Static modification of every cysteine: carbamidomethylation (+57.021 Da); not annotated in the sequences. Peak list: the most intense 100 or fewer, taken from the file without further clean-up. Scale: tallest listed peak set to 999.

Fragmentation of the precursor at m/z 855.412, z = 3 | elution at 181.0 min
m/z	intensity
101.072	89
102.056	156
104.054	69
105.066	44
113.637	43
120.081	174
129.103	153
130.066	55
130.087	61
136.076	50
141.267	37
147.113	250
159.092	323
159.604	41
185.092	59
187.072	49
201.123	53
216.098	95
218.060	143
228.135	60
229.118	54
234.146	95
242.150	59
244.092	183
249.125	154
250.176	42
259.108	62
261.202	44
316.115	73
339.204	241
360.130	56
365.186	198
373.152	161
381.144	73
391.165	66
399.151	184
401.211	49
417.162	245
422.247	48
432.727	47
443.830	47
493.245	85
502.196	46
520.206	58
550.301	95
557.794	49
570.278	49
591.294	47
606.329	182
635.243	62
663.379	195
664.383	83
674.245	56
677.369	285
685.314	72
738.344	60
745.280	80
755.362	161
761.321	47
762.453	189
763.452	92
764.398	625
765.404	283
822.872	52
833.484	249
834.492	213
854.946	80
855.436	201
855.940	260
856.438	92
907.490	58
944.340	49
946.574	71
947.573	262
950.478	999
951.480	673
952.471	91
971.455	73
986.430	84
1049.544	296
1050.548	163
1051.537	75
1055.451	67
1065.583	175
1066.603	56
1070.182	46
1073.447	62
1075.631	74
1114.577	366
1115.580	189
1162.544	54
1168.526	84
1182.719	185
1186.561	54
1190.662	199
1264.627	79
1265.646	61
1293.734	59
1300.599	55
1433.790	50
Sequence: EGETPLQCASLNSQVWSALQMSK (0.99)
Mods: only the fixed ones; Chemical formula: C108H174N30O38S2; Monoisotopic mass: 2563.2047 Da; Matched intensity: 52%; Bond coverage: 17 of 22; Source protein: Histone-lysine N-methyltransferase EHMT1 (EHMT1, Q9H9B1); Position in protein: 971-993; Precursor neutral mass: 2563.214 Da
Matched peaks: 101.072 -> imm Q, 102.056 -> a1, 104.054 -> imm M, 129.103 -> y1-H2O, 130.087 -> y1-NH3, 147.113 -> y1, 159.092 -> imm W, 187.072 -> b2, 201.123 -> int(SL), 216.098 -> int(SQ), 228.135 -> int(LN), 234.146 -> y2, 242.150 -> int(LQ), 316.115 -> b3, 339.204 -> int(PLQ), 365.186 -> y3, 399.151 -> b4-H2O, 417.162 -> b4, 493.245 -> y4, 606.329 -> y5, 677.369 -> y6, 738.344 -> b7-NH3, 755.362 -> b7, 764.398 -> y7, 765.404 -> y7 13C, 950.478 -> y8, 951.480 -> y8 13C, 986.430 -> b9, 1049.544 -> y9, 1050.548 -> y9 13C, 1055.451 -> b10-H2O, 1073.447 -> b10, 1168.526 -> b11-H2O, 1186.561 -> b11, 1264.627 -> y11, 1300.599 -> b12

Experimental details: In terms of species, the sample is from Homo sapiens. Conditions of this sample: strain: MCF7; material: cell line. Peptides were produced with trypsin as the protease. The fragments were produced by HCD.